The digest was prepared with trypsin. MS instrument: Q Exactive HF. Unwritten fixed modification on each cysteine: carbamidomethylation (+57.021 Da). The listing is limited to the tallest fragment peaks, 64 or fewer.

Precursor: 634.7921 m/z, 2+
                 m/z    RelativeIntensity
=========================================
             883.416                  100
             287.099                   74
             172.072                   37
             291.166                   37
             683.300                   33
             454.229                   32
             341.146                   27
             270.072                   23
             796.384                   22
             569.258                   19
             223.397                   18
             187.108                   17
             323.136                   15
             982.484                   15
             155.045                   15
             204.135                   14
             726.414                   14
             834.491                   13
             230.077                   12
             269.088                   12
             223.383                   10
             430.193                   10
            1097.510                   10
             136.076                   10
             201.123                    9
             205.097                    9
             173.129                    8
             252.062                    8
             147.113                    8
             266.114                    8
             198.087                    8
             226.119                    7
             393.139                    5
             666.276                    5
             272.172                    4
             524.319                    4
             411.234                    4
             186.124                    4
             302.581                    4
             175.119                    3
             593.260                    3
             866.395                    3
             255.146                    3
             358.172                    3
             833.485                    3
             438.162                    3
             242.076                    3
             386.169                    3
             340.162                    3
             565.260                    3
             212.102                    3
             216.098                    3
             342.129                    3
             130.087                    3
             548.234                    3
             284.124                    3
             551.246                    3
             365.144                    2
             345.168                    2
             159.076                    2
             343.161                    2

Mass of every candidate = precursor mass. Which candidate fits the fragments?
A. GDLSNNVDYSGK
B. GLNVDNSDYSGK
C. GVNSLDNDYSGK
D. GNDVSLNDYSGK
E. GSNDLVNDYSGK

Chosen: D (GNDVSLNDYSGK).

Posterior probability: 99%
Identified fragments:
147.113 y1
204.135 y2
291.166 y3
454.229 y4
569.258 y5
683.300 y6
796.384 y7
883.416 y8
982.484 y9
1097.510 y10
172.072 b2
287.099 b3
386.169 b4
130.087 y1-NH3
186.124 y2-H2O
187.108 y2-NH3
551.246 y5-H2O
666.276 y6-NH3
866.395 y8-NH3
155.045 b2-NH3
269.088 b3-H2O
270.072 b3-NH3
358.172 a4
173.129 int(SL-CO)
201.123 int(SL)
230.077 int(ND)
343.161 int(LND)
393.139 int(NDY)
430.193 int(SLND)
136.076 Y immonium